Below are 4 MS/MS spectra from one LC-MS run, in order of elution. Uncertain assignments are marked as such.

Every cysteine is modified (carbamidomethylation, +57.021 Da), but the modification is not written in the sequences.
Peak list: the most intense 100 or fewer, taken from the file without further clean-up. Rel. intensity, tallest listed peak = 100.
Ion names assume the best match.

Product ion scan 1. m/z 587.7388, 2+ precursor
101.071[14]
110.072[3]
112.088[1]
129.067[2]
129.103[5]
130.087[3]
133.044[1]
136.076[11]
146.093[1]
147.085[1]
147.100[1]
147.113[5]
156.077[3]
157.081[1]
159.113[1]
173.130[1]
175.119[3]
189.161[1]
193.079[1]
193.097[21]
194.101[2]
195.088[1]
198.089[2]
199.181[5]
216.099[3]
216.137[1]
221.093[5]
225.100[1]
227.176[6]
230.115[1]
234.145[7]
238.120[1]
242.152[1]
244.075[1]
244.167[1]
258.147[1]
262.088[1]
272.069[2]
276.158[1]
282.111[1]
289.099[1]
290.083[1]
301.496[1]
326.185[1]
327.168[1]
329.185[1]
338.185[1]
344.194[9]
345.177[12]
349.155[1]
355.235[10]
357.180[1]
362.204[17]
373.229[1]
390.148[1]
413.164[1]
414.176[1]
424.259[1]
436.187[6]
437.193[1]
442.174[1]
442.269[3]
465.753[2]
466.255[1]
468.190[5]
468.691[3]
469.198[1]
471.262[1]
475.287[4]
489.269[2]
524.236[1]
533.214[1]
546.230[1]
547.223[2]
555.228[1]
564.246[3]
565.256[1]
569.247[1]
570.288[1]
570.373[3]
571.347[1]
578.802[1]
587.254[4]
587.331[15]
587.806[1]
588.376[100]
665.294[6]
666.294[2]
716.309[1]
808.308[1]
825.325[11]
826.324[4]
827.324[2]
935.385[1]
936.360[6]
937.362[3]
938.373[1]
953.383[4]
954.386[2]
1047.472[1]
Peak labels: y1 +K = 147.113, y2 +E = 276.158, y3 +C = 436.187, y4 +Q = 564.246, y5 +T = 665.294, y6 +C = 825.325, y6^2 = 413.164, y7 +Q = 953.383, b2 +GY = 221.093, b3 +Q = 349.155, y1-H2O = 129.103, y1-NH3 = 130.087, y2-H2O = 258.147, y4-H2O = 546.230, y4-NH3 = 547.223, y7-NH3 = 936.360, y7-H2O^2 = 468.190, a2 = 193.097, internal QCT = 390.148, immonium Q = 101.071, immonium C(cam) = 133.044, immonium Y = 136.076, a2 M+1 = 194.101, y3 M+1 = 437.193, y7-H2O^2 M+1 = 468.691, y5 M+1 = 666.294, y6 M+1 = 826.324, y6 M+2 = 827.324, y7-NH3 M+1 = 937.362, y7-NH3 M+2 = 938.373, y7 M+1 = 954.386
Top hit: GYQCTQCEK at M+1 (99%)
Backbone bonds with an ion: 7 of 8 | Precursor neutral mass: 1173.463 Da (M+1 peak)

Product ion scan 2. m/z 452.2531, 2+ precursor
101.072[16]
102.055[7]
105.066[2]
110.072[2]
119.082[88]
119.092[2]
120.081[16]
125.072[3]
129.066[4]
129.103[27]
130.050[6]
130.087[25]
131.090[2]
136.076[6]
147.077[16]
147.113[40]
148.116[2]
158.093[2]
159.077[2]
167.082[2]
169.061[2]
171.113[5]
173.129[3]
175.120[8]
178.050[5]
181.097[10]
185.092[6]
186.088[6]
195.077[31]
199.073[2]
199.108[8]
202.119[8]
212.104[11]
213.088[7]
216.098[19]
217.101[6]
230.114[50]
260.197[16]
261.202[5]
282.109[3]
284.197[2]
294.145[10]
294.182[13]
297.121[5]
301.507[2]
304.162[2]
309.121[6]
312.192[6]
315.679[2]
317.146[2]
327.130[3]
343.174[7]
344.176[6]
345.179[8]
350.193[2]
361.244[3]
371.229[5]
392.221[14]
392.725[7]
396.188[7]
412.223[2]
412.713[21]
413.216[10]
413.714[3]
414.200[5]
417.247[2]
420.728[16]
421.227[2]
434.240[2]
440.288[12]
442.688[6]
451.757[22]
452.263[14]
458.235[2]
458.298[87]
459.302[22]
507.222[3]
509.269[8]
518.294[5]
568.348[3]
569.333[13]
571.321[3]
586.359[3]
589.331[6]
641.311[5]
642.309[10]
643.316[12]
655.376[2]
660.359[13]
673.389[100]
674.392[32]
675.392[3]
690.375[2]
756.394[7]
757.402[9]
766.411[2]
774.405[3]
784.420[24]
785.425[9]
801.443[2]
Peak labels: y1 +K = 147.113, y2 +I = 260.197, y3 +T = 361.244, y4 +P = 458.298, y5 +Q = 586.359, y6 +S = 673.389, y7 +Q = 801.443, b2 +TQ = 230.114, b3 +S = 317.146, b7 = 756.394, y1-H2O = 129.103, y1-NH3 = 130.087, y4-H2O = 440.288, y5-H2O = 568.348, y5-NH3 = 569.333, y6-H2O = 655.376, y7-NH3 = 784.420, y7-H2O^2 = 392.221, b2-H2O = 212.104, b2-NH3 = 213.088, a2 = 202.119, internal PT-CO = 171.113, internal PT-H2O = 181.097, internal PT = 199.108, internal QS = 216.098, internal PTI-H2O = 294.182, internal PTI = 312.192, internal SQPT = 414.200, immonium Q = 101.072, y1-NH3 M+1 = 131.090, y1 M+1 = 148.116, internal QS M+1 = 217.101, y2 M+1 = 261.202, y7-H2O^2 M+1 = 392.725, y4 M+1 = 459.302, y6 M+1 = 674.392, y6 M+2 = 675.392, b7 M+1 = 757.402, y7-NH3 M+1 = 785.425
Top hit: TQSQPTIK at M+1 (99%)
Backbone bonds with an ion: 7 of 7 | Precursor neutral mass: 902.492 Da (M+1 peak)

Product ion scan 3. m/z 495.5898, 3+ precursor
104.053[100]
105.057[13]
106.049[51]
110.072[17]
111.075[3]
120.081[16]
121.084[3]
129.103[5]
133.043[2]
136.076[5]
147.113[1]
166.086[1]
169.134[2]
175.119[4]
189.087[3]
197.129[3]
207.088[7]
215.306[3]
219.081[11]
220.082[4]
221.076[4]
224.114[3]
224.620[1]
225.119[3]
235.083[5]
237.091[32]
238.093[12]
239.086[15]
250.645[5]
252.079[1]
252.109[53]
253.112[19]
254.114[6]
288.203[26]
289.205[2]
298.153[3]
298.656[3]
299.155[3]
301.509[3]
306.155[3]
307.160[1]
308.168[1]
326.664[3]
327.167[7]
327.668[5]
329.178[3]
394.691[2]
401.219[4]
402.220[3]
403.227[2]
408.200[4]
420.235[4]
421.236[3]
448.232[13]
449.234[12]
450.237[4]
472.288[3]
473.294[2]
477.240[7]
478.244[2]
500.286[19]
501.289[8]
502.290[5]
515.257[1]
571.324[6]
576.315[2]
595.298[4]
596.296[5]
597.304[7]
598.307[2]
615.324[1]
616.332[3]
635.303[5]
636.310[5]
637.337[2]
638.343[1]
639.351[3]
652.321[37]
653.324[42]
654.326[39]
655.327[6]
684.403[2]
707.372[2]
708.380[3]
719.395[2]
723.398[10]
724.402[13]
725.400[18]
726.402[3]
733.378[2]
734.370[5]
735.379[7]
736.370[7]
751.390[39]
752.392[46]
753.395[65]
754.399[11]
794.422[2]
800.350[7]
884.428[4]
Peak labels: y1 +R = 175.119, y2 +I = 288.203, y4 +PD = 500.286, y4^2 = 250.645, y5 +A = 571.324, y6 +L = 684.403, y9^2 +QGC = 515.257, b3 +IGH = 308.168, b7 = 800.350, y8-NH3 = 884.428, immonium H = 110.072, immonium F = 120.081, immonium C(cam) = 133.043, immonium H M+1 = 111.075, immonium F M+1 = 121.084, y2 M+1 = 289.205, y4 M+1 = 501.289, y4 M+2 = 502.290
Top hit: IGHFQGCLAPDIR at M+1 (80%)
Precursor neutral mass: 1483.748 Da (M+1 peak)

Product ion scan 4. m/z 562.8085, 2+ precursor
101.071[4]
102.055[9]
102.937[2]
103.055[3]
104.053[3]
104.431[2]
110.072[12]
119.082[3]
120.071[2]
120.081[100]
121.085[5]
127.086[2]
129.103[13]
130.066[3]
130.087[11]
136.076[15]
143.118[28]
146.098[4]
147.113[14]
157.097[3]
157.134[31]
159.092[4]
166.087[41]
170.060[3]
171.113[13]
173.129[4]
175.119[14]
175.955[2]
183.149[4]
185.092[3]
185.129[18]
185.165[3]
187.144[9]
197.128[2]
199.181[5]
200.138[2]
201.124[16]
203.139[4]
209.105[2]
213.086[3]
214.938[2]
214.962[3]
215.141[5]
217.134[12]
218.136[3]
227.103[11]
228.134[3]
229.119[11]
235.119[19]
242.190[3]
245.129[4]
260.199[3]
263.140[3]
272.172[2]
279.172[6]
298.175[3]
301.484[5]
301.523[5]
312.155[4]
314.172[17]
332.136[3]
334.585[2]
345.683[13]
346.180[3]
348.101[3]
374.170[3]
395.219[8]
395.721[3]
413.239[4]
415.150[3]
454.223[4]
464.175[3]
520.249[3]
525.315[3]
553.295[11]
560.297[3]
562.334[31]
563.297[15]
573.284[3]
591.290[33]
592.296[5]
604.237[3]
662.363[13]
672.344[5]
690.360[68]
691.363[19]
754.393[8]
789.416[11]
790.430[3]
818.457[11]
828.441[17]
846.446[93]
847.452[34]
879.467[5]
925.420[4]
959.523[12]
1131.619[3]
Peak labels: y1 +F = 166.087, y2 +I = 279.172, b2 +HP = 235.119, b5 +DGL = 520.249, b6 +A = 591.290, b7 +V = 690.360, b7^2 = 345.683, b8 +V = 789.416, b8^2 = 395.219, b9 +G = 846.446, b10 +I = 959.523, b3-H2O = 332.136, b6-H2O = 573.284, b7-H2O = 672.344, b9-H2O = 828.441, a6 = 563.297, a7 = 662.363, a9 = 818.457, internal VG-CO = 129.103, internal GL-CO = 143.118, internal VG = 157.097, internal LA-CO = 157.134, internal GL = 171.113, internal PD-CO = 185.092, internal LA = 185.129, internal PD = 213.086, internal PDGLAV = 553.295, immonium H = 110.072, immonium F = 120.081, immonium F M+1 = 121.085, b8^2 M+1 = 395.721, b6 M+1 = 592.296, b7 M+1 = 691.363, b9 M+1 = 847.452
Top hit: HPDGLAVVGIF (99%)
Backbone bonds with an ion: 7 of 10 | Precursor neutral mass: 1123.602 Da | Termini: one end was not made by the enzyme

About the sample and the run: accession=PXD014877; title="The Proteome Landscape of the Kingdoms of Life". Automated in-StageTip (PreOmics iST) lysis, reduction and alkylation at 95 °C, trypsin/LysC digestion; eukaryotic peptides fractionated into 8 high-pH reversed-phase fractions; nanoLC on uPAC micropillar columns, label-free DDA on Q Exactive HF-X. Experimental condition: organism: Gallus gallus; fraction: high-pH fraction 7. Peptides were produced with trypsin as the protease. Fragmentation method: HCD.